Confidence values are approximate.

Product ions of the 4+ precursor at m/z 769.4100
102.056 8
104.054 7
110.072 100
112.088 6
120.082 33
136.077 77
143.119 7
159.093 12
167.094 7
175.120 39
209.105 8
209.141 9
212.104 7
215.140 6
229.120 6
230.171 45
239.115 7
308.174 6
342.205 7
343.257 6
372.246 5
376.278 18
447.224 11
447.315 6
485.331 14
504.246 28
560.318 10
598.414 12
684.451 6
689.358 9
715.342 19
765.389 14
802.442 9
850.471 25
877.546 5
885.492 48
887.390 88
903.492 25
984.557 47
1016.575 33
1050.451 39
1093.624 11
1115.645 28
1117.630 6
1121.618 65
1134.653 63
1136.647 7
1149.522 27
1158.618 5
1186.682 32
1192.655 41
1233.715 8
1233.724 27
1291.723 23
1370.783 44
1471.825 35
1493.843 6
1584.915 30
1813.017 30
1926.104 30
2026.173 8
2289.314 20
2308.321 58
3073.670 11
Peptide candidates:
- (tmt)-GC(cam)GPNGDYVLLDLTHVGAETIMK(tmt)R (0.99)
Mods: a TMT 6/10/11-plex tag on the N-terminus, carbamidomethylation on C2 and a TMT 6/10/11-plex tag on K23 | Mass error: +0.5 ppm | Explained intensity: 54% | Cleavages seen: 15 of 23 | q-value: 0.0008 | Protein match: Succinate dehydrogenase flavoprotein subunit (sdhA, Q0K8F9) | Residues: 307-330 | Precursor neutral mass: 3073.611 Da
What each peak is: y1 at 175.120, y5 at 877.546, y8 at 1134.653, y9 at 1233.715, y10 at 1370.783, y11 at 1471.825, y12 at 1584.915, y13^2+ at 850.471, y14 at 1813.017, y15 at 1926.104, b2 at 447.224, b3 at 504.246, b5 at 715.342, b7 at 887.390, b8 at 1050.451, b9 at 1149.522, y8-NH3 at 1117.630, internal-PN at 212.104, internal-LT at 215.140, internal-LD at 229.120, internal-TH at 239.115, internal-LLD at 342.205, imm. E at 102.056, imm. M at 104.054, imm. H at 110.072, imm. R-NH3 at 112.088, imm. Y at 136.077, whole tag at 230.171

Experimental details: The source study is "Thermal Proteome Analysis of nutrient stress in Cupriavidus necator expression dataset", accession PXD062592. The sample analysed here came from Cupriavidus necator H16. Experimental condition: strain: H16; material: cells. enzyme=trypsin. MS used: Q Exactive. The software merged each recognised isotope cluster into one peak at charge 1.